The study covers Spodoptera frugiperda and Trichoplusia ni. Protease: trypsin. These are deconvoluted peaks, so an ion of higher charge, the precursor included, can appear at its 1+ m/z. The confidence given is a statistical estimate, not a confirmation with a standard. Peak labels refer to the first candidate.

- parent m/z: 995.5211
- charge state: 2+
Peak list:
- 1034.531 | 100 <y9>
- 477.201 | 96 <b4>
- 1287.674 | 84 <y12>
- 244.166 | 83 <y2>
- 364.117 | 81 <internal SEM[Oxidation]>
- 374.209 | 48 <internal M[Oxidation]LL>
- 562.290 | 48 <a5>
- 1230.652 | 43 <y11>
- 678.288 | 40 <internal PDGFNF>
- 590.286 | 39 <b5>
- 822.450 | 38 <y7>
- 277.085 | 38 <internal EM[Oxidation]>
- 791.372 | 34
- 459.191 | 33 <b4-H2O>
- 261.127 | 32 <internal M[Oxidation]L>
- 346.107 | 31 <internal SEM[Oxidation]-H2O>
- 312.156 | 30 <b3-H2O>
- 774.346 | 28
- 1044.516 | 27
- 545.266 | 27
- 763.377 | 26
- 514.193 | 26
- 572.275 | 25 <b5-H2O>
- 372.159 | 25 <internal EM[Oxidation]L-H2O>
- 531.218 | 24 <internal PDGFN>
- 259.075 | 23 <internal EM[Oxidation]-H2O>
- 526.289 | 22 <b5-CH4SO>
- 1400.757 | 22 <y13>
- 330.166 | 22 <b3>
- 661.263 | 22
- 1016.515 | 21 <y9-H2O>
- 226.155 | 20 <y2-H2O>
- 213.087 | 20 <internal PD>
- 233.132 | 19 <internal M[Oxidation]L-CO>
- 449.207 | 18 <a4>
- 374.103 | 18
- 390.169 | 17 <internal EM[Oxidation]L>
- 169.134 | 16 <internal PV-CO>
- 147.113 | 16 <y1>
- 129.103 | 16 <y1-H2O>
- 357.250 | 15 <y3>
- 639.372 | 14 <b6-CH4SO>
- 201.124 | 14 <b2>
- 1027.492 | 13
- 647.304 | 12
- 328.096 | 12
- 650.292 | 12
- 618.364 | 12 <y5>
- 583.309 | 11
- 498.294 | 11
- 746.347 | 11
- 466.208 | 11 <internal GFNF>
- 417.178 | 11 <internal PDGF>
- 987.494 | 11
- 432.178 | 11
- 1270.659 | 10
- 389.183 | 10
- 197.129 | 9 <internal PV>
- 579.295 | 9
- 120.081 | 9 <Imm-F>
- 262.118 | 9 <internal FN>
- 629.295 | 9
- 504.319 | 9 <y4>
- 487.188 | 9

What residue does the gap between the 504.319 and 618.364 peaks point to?
Taking the difference yields 114.045, in agreement with asparagine (N), residue mass 114.043.

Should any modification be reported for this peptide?
Yes. Reportable: oxidation on M4.

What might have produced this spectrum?
  ISEM[Oxidation]LLGPVPDGFNFLPK (prob. 99%)

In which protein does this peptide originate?
tRNA-dihydrouridine(47) synthase [NAD(P)(+)] (LOC118273146, A0A9R0DA39, Spodoptera frugiperda), residues 596 to 613 (shared; other genes: 2).